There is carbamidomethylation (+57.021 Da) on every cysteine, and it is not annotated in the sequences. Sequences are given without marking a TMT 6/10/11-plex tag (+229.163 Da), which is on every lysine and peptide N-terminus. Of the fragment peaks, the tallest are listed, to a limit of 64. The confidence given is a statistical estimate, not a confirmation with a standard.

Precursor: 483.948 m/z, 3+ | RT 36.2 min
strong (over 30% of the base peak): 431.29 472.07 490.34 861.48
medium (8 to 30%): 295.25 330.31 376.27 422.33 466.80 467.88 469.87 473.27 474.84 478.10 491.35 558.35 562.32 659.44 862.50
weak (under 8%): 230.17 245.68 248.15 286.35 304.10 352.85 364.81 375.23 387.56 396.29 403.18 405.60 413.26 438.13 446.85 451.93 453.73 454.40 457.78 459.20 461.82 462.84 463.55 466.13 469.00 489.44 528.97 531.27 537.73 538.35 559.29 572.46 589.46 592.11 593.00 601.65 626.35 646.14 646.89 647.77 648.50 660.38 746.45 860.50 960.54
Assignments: 376.27 y1 | 558.35 b3 | 478.10 parent-H2O(3+) | 659.44 b4 | 330.31 b4(2+) | 396.29 y5(2+) | 446.85 y6(2+) | 352.85 y4(2+) | 746.45 b5 | 572.46 y3-H2O | 559.29 b3+i | 660.38 b4+i | 860.50 b6
Best match: LSQTSNVDK
Posterior probability: 0.90
Calculated monoisotopic mass: 1448.8241 Da | Intensity explained: 18% | Bonds covered: 5 of 8 | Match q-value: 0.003 | Protein's organism: Homo sapiens

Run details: The material is from Homo sapiens. Recorded for this sample: fraction: 17. Proteins were subjected to digestion with trypsin. Spectra were acquired by CID fragmentation; the instrument was Orbitrap Fusion Lumos. The fragment scans are low resolution (about ±0.5 m/z).